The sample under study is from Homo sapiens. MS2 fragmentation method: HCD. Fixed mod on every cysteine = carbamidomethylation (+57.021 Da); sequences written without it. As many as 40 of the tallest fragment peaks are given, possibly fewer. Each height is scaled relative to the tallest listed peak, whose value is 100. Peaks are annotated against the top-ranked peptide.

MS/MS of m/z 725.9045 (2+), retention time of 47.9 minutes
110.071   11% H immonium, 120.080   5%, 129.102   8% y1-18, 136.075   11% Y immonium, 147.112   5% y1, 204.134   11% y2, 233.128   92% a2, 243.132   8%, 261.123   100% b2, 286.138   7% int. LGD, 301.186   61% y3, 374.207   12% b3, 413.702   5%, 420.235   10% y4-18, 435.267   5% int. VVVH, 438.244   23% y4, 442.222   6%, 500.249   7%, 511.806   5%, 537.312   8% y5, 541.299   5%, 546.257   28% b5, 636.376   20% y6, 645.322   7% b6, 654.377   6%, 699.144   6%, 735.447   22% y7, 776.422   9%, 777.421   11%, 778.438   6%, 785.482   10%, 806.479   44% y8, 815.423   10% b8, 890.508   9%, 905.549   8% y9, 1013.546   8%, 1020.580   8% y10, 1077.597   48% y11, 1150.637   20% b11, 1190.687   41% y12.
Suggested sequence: PYLGDVAVVVHPGK
Confidence in the match: 0.99
Mods: none
Theoretical neutral mass: 1449.7980 Da
Explained intensity: 86%
Backbone bonds with an ion: 12 of 13
Measured neutral mass: 1449.794 Da